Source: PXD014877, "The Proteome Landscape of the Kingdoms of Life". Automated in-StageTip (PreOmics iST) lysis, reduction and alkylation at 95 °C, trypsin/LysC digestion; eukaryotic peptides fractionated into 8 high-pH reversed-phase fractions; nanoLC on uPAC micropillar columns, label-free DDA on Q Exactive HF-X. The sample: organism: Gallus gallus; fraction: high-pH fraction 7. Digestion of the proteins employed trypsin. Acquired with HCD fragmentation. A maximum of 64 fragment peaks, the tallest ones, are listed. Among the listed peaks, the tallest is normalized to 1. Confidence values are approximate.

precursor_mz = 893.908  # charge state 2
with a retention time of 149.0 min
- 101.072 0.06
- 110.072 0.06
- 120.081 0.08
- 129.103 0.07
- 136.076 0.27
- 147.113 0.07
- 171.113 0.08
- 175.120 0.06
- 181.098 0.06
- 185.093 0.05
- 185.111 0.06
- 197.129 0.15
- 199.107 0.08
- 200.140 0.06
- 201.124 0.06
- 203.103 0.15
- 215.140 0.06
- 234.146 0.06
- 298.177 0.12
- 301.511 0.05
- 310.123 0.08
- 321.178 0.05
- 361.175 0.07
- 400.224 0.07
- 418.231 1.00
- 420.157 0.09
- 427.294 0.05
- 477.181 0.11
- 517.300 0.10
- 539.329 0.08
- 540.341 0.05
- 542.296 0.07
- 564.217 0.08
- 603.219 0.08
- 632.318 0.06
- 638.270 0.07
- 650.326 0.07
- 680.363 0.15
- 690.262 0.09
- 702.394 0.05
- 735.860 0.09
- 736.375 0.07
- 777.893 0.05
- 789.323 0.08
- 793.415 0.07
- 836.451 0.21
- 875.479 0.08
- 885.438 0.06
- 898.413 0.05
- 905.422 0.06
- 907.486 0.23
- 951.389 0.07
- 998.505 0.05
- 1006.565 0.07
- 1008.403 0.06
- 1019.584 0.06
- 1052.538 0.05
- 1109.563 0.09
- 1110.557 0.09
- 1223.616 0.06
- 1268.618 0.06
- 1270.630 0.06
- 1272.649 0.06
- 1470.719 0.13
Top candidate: C[Pyro-carbamidomethyl]LYGSGC[Carbamidomethyl]VAGVYVPSSK
How sure: 70%
Precursor neutral mass: 1785.801 Da
Interpreted peaks:
y1-H2O 129.103
imm(Y) 136.076
y1 147.113
int VA 171.113
int PS 185.093
int VP 197.129
y2 234.146
y3 321.178
y4-H2O 400.224
y4 418.231
b3 420.157
b4 477.181
y5 517.300
b5 564.217
b6-H2O 603.219
y6 680.363
y8 836.451
y9 907.486
y10 1006.565
b10 1008.403
y12 1223.616